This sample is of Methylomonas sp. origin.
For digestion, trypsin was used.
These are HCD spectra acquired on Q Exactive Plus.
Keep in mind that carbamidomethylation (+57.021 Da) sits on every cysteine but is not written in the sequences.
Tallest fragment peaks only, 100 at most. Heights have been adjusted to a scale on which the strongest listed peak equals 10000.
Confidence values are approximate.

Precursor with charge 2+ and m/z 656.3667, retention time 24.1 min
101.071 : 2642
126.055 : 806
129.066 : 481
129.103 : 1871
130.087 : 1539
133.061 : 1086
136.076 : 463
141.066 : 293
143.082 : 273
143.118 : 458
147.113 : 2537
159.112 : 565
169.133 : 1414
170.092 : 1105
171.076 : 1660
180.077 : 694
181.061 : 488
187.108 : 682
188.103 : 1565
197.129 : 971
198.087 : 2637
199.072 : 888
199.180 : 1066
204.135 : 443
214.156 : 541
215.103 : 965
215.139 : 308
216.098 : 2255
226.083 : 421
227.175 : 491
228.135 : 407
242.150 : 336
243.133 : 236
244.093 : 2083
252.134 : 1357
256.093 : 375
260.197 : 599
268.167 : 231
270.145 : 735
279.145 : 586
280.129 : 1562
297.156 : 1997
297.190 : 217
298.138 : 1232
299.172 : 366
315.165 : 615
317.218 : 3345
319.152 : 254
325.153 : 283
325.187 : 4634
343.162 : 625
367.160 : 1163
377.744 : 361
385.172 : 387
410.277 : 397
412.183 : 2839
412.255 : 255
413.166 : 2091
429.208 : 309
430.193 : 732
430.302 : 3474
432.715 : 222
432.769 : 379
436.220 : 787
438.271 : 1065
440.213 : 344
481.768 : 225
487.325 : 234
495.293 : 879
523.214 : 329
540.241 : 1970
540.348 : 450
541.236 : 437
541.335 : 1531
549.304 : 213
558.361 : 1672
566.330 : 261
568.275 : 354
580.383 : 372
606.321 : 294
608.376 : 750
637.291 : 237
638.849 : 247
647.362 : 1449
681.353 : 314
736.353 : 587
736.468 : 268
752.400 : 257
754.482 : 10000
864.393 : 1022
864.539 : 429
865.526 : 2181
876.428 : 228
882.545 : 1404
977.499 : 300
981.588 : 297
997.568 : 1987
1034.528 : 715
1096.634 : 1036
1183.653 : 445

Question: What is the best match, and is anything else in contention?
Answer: QSVDQPVQIGLK (99%)

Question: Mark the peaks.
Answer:
mz,ion
101.071,a1
129.103,y1-H2O
130.087,y1-NH3
147.113,y1
159.112,internal SV-CO
169.133,internal PV-CO
187.108,internal SV
188.103,a2
197.129,internal PV
198.087,b2-H2O
199.072,b2-NH3
214.156,internal QI-CO
215.103,internal VD
216.098,b2
228.135,internal VQ
242.150,internal QI
244.093,internal DQ
260.197,y2
297.156,b3-H2O
298.138,b3-NH3
299.172,internal QIG
315.165,b3
317.218,y3
325.187,internal QPV
343.162,internal VDQ
377.744,y7++
412.183,b4-H2O
412.255,internal QIGL
413.166,b4-NH3
430.193,b4
430.302,y4
438.271,internal PVQI
440.213,internal VDQP
495.293,internal PVQIG
540.241,b5-H2O
541.335,y5-NH3
558.361,y5
608.376,internal PVQIGL
637.291,b6-H2O
647.362,parent-H2O++
754.482,y7
882.545,y8
977.499,b9-H2O
997.568,y9
1034.528,b10-H2O
1096.634,y10

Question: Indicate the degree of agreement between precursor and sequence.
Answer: The calculated m/z comes out at 656.3670, for an error of -0.4 ppm.

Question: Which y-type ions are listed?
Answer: y1, y2, y3, y4, y5, y7, y8, y9 and y10.

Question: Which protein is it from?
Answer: ATP synthase subunit alpha (atpA, A0A177LXP7, Methylomonas methanica), residues 140 to 151 (shared; other genes: 1).